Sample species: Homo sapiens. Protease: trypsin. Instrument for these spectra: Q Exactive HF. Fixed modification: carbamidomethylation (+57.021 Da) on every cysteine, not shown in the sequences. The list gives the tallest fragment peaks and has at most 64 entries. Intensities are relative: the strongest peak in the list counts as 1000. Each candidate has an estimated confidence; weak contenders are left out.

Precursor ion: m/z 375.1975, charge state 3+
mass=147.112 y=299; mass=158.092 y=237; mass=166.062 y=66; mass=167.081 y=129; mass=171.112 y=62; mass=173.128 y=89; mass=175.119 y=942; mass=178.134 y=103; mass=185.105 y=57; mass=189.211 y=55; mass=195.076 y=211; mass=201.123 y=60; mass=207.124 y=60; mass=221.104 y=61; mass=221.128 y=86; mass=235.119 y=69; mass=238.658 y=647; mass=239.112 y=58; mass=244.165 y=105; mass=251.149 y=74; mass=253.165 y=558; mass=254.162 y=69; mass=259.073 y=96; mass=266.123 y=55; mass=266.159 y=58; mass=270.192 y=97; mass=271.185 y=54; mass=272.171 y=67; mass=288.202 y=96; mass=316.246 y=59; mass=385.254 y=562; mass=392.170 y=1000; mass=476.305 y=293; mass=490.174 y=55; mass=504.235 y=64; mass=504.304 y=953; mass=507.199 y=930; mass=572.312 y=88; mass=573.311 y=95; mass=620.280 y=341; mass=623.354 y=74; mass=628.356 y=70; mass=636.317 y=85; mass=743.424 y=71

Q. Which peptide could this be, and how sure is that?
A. LRPHLDGCR
Match probability: 99%

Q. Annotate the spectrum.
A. 175.119 (y1+), 392.170 (y3+), 507.199 (y4+), 620.280 (y5+), 270.192 (b2+), 504.304 (b4+), 158.092 (y1-NH3+), 490.174 (y4-NH3+), 253.165 (b2-NH3+), 476.305 (a4+), 207.124 (PH-CO internal), 235.119 (PH internal), 251.149 (HL internal), 254.162 (RP internal)